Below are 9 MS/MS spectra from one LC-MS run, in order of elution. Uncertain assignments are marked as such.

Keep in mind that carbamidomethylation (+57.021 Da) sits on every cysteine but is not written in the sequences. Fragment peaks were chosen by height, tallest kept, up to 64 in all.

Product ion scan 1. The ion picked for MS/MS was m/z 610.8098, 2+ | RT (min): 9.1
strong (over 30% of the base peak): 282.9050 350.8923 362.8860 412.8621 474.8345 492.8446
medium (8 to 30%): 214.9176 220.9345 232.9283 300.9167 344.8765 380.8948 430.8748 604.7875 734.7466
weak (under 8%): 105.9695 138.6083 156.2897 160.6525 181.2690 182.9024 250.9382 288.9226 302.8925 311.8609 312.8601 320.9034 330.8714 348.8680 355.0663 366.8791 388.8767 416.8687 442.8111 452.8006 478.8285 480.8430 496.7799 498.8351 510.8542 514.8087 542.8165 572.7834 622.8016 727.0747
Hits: not identified
Observed mass: 1219.605 Da

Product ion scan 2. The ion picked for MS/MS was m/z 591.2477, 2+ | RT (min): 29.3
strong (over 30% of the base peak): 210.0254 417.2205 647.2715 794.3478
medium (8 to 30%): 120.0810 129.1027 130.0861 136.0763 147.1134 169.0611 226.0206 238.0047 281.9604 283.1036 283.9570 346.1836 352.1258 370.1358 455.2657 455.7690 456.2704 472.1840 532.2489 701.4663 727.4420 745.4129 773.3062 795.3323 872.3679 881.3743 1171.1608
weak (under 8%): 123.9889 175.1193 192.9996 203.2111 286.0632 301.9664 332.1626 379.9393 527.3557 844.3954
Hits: {"EGNSFDDAGNR": "fairly confident, 90%"}
Modified residues: none
Formula: C46H68N16O21
Matched intensity: 33%
Backbone bonds with an ion: 7 of 10
Observed mass: 1180.481 Da
Order not shown by the fragments: E1-N3, G9-N10
Annotated peaks:
| m/z | ion |
|---|---|
| 175.1193 | y1 |
| 346.1836 | y3 |
| 417.2205 | y4 |
| 532.2489 | y5 |
| 647.2715 | y6 |
| 794.3478 | y7 |
| 881.3743 | y8 |
| 169.0611 | b2-H2O |
| 283.1036 | b3-H2O |
| 370.1358 | b4-H2O |
| 120.0810 | immonium F |

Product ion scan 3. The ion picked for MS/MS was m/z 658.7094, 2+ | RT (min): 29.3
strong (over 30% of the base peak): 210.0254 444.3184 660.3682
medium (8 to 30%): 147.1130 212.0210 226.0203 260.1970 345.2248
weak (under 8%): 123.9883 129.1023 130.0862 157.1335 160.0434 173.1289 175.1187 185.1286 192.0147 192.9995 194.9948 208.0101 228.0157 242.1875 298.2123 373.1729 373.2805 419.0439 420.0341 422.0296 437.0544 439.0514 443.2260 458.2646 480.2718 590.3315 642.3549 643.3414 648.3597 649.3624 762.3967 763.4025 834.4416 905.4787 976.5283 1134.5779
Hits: no reliable match
Observed mass: 1315.404 Da

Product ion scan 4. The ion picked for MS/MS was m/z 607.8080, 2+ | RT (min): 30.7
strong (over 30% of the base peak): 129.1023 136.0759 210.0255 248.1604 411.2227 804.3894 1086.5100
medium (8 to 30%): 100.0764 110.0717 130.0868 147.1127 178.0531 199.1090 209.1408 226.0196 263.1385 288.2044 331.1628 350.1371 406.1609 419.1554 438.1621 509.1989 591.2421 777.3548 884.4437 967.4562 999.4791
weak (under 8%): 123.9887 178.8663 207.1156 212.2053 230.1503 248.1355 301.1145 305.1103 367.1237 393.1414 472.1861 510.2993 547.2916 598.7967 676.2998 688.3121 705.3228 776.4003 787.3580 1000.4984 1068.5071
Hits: {"KSKSM[Oxidation]EM[Oxidation]LTK": "tentative, 55%"}
Observed mass: 1213.601 Da
Annotated peaks:
| m/z | ion |
|---|---|
| 147.1127 | y1 |
| 248.1604 | y2 |
| 999.4791 | y8 |
| 1086.5100 | y9 |
| 967.4562 | b8 |
| 1068.5071 | b9 |
| 129.1023 | y1-H2O |
| 130.0868 | y1-NH3 |
| 230.1503 | y2-H2O |
| 199.1090 | b2-NH3 |
| 598.7967 | precursor-H2O++ |

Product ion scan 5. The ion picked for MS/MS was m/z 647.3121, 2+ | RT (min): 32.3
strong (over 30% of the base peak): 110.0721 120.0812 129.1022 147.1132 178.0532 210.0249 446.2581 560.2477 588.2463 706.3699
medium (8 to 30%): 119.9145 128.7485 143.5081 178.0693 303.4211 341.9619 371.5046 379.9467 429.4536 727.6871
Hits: unknown
Observed mass: 1292.610 Da

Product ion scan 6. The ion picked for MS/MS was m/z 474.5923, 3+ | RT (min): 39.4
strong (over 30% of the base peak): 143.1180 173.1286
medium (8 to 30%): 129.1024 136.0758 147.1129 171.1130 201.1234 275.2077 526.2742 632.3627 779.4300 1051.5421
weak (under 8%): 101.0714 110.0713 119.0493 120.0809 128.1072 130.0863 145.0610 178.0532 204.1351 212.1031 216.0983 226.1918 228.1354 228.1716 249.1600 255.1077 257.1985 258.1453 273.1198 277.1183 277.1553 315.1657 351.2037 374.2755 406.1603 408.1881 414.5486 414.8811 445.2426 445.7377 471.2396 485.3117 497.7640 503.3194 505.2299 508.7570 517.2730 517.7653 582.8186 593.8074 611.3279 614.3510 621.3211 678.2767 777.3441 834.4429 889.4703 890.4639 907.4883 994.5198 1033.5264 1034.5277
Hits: unassigned
Observed mass: 1420.755 Da

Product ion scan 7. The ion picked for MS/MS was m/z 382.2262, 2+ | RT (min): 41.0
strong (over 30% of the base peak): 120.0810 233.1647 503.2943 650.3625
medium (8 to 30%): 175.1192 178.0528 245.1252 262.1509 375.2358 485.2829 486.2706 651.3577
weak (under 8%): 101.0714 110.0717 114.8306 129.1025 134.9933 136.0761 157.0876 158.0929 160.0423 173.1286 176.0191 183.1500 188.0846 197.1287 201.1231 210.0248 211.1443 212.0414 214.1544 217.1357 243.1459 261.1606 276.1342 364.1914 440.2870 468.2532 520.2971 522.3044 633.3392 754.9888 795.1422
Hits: {"LFGAISR": "fairly confident, 85%"}
Modified residues: none
Formula: C35H58N10O9
Matched intensity: 73%
Backbone bonds with an ion: 5 of 6
Observed mass: 762.438 Da
Order not shown by the fragments: G3-A4
Annotated peaks:
| m/z | ion |
|---|---|
| 175.1192 | y1 |
| 262.1509 | y2 |
| 375.2358 | y3 |
| 503.2943 | y5 |
| 650.3625 | y6 |
| 261.1606 | b2 |
| 158.0929 | y1-NH3 |
| 245.1252 | y2-NH3 |
| 485.2829 | y5-H2O |
| 486.2706 | y5-NH3 |
| 633.3392 | y6-NH3 |
| 233.1647 | a2 |
| 173.1286 | int IS-CO |
| 201.1231 | int IS |
| 276.1342 | int FGA |
| 120.0810 | immonium F |

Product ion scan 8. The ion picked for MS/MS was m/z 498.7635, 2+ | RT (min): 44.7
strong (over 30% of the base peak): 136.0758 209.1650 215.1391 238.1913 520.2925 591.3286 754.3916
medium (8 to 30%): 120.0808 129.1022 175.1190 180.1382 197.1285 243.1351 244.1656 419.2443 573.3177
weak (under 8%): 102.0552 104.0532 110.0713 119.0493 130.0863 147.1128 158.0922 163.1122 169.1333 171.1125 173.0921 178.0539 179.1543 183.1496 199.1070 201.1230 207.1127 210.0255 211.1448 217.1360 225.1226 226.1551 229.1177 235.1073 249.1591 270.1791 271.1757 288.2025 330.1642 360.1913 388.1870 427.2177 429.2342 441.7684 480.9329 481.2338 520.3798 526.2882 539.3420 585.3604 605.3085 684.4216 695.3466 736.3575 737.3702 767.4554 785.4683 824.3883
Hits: {"ELYATMLR": "confident, 98%"}
Modified residues: none
Formula: C44H73N11O13S
Matched intensity: 54%
Backbone bonds with an ion: 6 of 7
Observed mass: 995.512 Da
Order not shown by the fragments: E1-L2
Annotated peaks:
| m/z | ion |
|---|---|
| 175.1190 | y1 |
| 288.2025 | y2 |
| 419.2443 | y3 |
| 520.2925 | y4 |
| 591.3286 | y5 |
| 754.3916 | y6 |
| 243.1351 | b2 |
| 158.0922 | y1-NH3 |
| 271.1757 | y2-NH3 |
| 573.3177 | y5-H2O |
| 737.3702 | y6-NH3 |
| 225.1226 | b2-H2O |
| 388.1870 | b3-H2O |
| 102.0552 | a1 |
| 215.1391 | a2 |
| 173.0921 | int AT |
| 207.1127 | int YA-CO |
| 235.1073 | int YA |
| 104.0532 | immonium M |
| 136.0758 | immonium Y |

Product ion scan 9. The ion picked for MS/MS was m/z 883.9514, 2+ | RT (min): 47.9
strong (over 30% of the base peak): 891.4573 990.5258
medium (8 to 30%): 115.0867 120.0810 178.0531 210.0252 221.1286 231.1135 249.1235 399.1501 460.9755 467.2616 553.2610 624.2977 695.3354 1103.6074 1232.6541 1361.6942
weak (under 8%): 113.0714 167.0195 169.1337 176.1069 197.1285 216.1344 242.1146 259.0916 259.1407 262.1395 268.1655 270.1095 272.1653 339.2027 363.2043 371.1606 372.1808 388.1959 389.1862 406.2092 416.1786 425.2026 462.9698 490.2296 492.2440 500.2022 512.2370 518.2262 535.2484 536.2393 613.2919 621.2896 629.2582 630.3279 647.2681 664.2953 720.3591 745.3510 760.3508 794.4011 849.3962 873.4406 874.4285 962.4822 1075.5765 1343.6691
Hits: no peptide assigned
Observed mass: 1765.888 Da

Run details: The proteins underwent trypsin digestion. MS instrument: Q Exactive | fragmentation: HCD.